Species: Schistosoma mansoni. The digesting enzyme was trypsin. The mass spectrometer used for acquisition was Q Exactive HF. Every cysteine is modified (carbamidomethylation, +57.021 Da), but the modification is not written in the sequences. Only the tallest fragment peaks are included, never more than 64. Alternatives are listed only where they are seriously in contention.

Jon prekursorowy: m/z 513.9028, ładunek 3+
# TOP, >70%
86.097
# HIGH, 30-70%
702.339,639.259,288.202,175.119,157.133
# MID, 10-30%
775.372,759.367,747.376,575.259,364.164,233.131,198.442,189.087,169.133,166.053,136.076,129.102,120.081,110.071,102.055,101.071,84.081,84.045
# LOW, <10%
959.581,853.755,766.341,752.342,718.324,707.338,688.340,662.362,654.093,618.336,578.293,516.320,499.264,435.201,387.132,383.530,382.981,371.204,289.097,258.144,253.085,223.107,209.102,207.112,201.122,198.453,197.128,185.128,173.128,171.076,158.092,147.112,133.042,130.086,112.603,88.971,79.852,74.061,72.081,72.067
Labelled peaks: y1 +K at 147.112; y1++ at 74.061; y3 +CQ at 435.201; y5 +GM(+15.99) at 639.259; y6 +L at 752.342; b2 +AI at 185.128; y1-H2O at 129.102; y1-NH3 at 130.086; y2-NH3 at 258.144; y5-CH4SO at 575.259; y6-CH4SO at 688.340; a2 at 157.133; immonium E-H2O at 84.045; immonium K-NH3 at 84.081; immonium L/I at 86.097; immonium Q at 101.071; immonium E at 102.055; immonium C(cam) at 133.042
First choice: AIQQM(+15.99)EALGM(+15.99)CQK
Reliability: high, 90%
Also possible: none
PTMs: oxidation on M5 and oxidation on M10 | Monoisotopic mass: 1538.6891 Da | Intensity explained: 39% | Backbone bonds with an ion: 5 of 12 | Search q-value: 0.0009 | Order taken from the database: A1-I2, Q3-A7, G9-M10, C11-Q12